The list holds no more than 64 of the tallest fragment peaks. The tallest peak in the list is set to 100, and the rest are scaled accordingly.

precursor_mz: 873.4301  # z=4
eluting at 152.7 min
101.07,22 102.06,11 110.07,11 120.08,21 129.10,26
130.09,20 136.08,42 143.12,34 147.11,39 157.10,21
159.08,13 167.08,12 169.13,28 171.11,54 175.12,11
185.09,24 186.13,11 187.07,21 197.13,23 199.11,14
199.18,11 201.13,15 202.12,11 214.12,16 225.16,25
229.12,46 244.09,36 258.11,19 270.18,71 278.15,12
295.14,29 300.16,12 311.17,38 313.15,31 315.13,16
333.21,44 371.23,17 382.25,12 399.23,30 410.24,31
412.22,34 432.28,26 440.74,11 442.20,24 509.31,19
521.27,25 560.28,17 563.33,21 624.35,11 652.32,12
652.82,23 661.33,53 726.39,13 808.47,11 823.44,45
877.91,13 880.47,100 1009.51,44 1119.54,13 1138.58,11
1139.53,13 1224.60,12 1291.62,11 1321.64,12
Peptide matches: {"GLVEPVNVVDN[Deamidated]GDGTHTVTYTPSQEGPYMVSVK": 0.85, "another sequence or form": 0.15}
Chemical formula: C152H236N38O54S
Precursor error: +8.7 ppm
Bond coverage: 13 of 32
Protein's organism: Homo sapiens
Marked peaks: Imm-Q at 101.07, Imm-E at 102.06, Imm-H at 110.07, y1-H2O at 129.10, y1-NH3 at 130.09, Imm-Y at 136.08, a2 at 143.12, y1 at 147.11, internal-PS-CO at 157.10, internal-GT at 159.08, internal-PS-H2O at 167.08, internal-PV-CO at 169.13, b2 at 171.11, internal-PS at 185.09, internal-VN-CO at 186.13, internal-EG at 187.07, internal-PV at 197.13, internal-TP at 199.11, internal-TV at 201.13, internal-VN at 214.12, internal-VE at 229.12, internal-QE at 258.11, b3 at 270.18, internal-PSQ-H2O at 295.14, internal-PVN at 311.17, internal-PSQ at 313.15, internal-QEG at 315.13, y3 at 333.21, a4 at 371.23, b4 at 399.23, internal-PVNV at 410.24, y7^2 at 412.22, y4 at 432.28, y8^2 at 440.74, internal-PSQE at 442.20, internal-PVNVV at 509.31, y10-H2O^2 at 560.28, y5 at 563.33, y12-H2O^2 at 652.32, y12-NH3^2 at 652.82, y12^2 at 661.33, y6 at 726.39, y7 at 823.44, y8 at 880.47, y9 at 1009.51, y11 at 1224.60, b13-H2O at 1291.62

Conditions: The sample was taken from Homo sapiens. Sample details: method: Q Exactive, LC-MS/MS. The digestion used trypsin. Method used for fragmentation: HCD.